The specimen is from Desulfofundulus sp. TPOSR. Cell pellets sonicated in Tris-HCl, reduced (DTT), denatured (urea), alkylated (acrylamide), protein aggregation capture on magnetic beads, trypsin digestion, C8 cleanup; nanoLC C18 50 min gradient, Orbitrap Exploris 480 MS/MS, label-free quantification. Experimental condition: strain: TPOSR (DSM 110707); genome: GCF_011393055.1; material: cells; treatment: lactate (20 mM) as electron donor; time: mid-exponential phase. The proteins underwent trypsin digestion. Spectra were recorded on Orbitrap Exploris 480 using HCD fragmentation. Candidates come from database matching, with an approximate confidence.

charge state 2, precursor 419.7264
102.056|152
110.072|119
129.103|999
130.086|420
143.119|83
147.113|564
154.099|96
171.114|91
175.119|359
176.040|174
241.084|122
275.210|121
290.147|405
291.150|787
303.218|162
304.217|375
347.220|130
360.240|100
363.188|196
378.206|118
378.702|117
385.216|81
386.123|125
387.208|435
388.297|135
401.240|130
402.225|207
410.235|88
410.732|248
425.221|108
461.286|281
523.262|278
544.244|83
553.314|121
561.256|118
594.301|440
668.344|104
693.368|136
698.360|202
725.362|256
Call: LGDKYSR
Estimated confidence: 0.90
Mods: none
Explained intensity: 14%
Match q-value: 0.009
Order not fixed by the main ion series: Y5-S6
Annotated peaks:
102.056|152 "unassigned"
110.072|119 "unassigned"
129.103|999 "unassigned"
130.086|420 "unassigned"
143.119|83 "a2"
147.113|564 "unassigned"
154.099|96 "unassigned"
171.114|91 "b2"
175.119|359 "y1"
176.040|174 "unassigned"
241.084|122 "unassigned"
275.210|121 "unassigned"
290.147|405 "unassigned"
291.150|787 "unassigned"
303.218|162 "unassigned"
304.217|375 "unassigned"
347.220|130 "unassigned"
360.240|100 "unassigned"
363.188|196 "y6²⁺"
378.206|118 "unassigned"
378.702|117 "unassigned"
385.216|81 "unassigned"
386.123|125 "unassigned"
387.208|435 "unassigned"
388.297|135 "unassigned"
401.240|130 "unassigned"
402.225|207 "unassigned"
410.235|88 "unassigned"
410.732|248 "unassigned"
425.221|108 "y3"
461.286|281 "unassigned"
523.262|278 "unassigned"
544.244|83 "unassigned"
553.314|121 "y4"
561.256|118 "unassigned"
594.301|440 "unassigned"
668.344|104 "y5"
693.368|136 "unassigned"
698.360|202 "unassigned"
725.362|256 "y6"